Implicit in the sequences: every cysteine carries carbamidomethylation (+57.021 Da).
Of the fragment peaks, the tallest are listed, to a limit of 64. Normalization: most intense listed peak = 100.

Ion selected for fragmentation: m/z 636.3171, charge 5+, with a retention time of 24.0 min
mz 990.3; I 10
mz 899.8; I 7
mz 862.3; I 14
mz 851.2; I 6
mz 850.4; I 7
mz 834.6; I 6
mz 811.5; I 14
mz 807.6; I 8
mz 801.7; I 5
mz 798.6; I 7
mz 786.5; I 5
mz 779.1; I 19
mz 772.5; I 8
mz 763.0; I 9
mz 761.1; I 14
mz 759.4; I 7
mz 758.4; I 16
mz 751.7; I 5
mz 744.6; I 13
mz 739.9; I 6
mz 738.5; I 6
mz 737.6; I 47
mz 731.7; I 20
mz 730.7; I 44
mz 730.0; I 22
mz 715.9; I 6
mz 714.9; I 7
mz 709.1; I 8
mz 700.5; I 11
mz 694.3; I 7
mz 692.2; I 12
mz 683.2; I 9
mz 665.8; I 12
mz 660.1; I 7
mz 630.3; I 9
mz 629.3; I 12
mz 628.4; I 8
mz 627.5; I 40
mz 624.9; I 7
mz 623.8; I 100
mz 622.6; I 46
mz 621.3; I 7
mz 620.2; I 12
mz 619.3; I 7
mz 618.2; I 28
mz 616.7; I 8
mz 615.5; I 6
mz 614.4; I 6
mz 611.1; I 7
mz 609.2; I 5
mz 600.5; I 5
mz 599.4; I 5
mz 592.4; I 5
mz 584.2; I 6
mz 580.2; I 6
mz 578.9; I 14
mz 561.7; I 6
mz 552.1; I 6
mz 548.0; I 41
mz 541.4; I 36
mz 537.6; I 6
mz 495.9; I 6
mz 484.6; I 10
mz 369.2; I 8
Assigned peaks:
369.2,y3
541.4,y14+++
622.6,y16+++
627.5,b17+++
629.3,y5
665.8,b18+++
692.2,b6
737.6,b20+++
758.4,y6
759.4,y6 M+1
763.0,y13++
779.1,b14++
807.6,b22+++
811.5,y14++
862.3,b8
990.3,b9
Peptide call: GM(+15.99)EDKDGLKPIIDKPPEDSQPLEM(+15.99)LGHR (confidence 99%)
Modifications: oxidation on M2 and oxidation on M24
Formula: C135H221N37O47S2
Calculated monoisotopic mass: 3176.5482 Da
Matched intensity: 36%
Species: Equus caballus
Residues whose order the peaks leave open: G1-D6, G7-L8, P10-I12, D13-K14, P16-E17, S19-Q20, P21-L22, M24-L25, G26-R28

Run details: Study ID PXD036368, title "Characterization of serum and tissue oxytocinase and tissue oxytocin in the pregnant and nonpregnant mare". Derived from Equus caballus. Cleavage enzyme: trypsin. Instrument used: Orbitrap Fusion. Fragment tolerance: 0.5 m/z.